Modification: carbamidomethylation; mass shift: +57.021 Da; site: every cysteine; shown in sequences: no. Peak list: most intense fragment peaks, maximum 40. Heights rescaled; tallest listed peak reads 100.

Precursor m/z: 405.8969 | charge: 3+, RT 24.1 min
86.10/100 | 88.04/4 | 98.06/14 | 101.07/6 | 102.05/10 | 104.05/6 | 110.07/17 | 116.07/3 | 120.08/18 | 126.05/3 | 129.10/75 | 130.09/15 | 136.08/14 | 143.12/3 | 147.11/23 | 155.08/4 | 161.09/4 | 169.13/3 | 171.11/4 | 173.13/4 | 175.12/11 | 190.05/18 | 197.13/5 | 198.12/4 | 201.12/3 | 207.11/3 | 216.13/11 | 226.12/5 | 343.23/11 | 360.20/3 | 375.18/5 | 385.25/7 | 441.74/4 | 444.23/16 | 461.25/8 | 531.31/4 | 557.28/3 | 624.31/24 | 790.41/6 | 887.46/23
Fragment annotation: y1+ = 147.11, y3+ = 343.23, y5+ = 531.31, y8+ = 790.41, y9+ = 887.46, y9++ = 444.23, b2+ = 201.12, y1-H2O+ = 129.10, y1-NH3+ = 130.09, a2+ = 173.13, PG internal = 155.08, PV-CO internal = 169.13, PV internal = 197.13, SK-H2O internal = 198.12, SK internal = 216.13, PGA internal = 226.12, Imm-L/I = 86.10, Imm-M = 104.05
Proposed peptide: ISKPGAMSTPVK
Confidence: 0.99
Elemental formula: C53H94N14O16S
Error: -0.3 ppm
Matched intensity: 63%
Source protein: Zona occludens protein 1 (TJP1, A0A671VA51)
Residues: 454-465
Taxon: Sparus aurata
Precursor neutral mass: 1214.669 Da

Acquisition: Source species: Sparus aurata. Proteolysis: trypsin. Which instrument? Q Exactive.